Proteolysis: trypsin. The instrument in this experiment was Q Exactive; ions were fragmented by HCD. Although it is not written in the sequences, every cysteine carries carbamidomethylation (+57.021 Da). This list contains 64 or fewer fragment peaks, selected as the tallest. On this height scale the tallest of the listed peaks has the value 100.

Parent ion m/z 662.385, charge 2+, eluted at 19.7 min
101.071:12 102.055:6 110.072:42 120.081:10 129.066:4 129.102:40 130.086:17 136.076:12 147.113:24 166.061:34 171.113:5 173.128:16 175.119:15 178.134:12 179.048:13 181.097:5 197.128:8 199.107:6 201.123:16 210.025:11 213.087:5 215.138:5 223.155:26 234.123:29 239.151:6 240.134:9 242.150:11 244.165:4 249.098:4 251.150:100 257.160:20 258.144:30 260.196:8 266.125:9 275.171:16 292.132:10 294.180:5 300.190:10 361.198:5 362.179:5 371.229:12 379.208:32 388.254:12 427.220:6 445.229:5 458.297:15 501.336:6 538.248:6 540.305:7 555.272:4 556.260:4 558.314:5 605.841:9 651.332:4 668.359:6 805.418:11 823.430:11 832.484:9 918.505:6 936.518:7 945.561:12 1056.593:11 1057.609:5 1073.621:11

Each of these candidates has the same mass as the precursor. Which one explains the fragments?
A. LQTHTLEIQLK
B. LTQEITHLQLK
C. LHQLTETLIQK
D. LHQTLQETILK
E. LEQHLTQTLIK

C, i.e. LHQLTETLIQK.

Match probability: 99%
Identified fragments: 251.150 [b2]; 110.072 [imm(H)]; 129.102 [y1-18]; 379.208 [b3]; 258.144 [y2-17]; 223.155 [a2]; 147.113 [y1]; 257.160 [y2-18]; 130.086 [y1-17]; 275.171 [y2]; 388.254 [y3]; 101.071 [imm(Q)]; 945.561 [y8]; 371.229 [y3-17]; 242.150 [internal QL]; 1056.593 [y9-17]; 805.418 [b7-18]; 1073.621 [y9]; 823.430 [b7]; 266.125 [internal HQ]; 832.484 [y7]; 605.841 [y10^2]; 197.128 [internal LT-18]; 936.518 [b8]; 102.055 [imm(E)]; 501.336 [y4]; 918.505 [b8-18]; 445.229 [internal LTET]; 215.138 [internal LT]; 361.198 [b3-18]; 362.179 [b3-17]